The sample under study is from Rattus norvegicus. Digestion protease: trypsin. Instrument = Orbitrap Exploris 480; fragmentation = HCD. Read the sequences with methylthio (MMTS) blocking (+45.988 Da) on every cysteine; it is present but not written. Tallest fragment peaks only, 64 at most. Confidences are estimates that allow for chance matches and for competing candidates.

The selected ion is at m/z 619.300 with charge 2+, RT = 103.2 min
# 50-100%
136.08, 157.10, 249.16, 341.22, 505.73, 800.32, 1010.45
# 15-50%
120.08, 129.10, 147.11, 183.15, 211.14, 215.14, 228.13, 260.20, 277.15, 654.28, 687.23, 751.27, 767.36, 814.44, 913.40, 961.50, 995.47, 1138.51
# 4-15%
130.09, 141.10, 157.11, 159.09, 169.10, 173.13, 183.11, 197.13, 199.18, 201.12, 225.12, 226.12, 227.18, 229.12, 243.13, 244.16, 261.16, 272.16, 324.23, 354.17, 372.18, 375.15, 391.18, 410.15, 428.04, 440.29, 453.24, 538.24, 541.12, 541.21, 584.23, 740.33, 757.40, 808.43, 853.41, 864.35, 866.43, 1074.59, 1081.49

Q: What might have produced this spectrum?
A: VGAPLICCEIK (0.99)

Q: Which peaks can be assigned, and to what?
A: [(129.10, "a2"), (130.09, "y1-NH3"), (147.11, "y1"), (157.10, "b2"), (226.12, "int. GAP"), (228.13, "b3"), (260.20, "y2"), (324.23, "int. PLI"), (428.04, "int. CCE"), (505.73, "y8²⁺"), (538.24, "y4"), (687.23, "y5"), (751.27, "int. PLICCE"), (800.32, "y6"), (913.40, "y7"), (1010.45, "y8"), (1081.49, "y9"), (1138.51, "y10")]

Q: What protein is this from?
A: Long-chain-fatty-acid--CoA ligase 4 (Acsl4, O35547), residues 488 to 498.

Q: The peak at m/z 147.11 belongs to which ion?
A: m/z 147.11 is labelled y1, which refers to the last residue (K), charge 1+.

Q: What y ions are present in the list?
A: y1, y2, y4, y5, y6, y7, y8, y9 and y10.

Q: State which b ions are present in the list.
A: b2 and b3.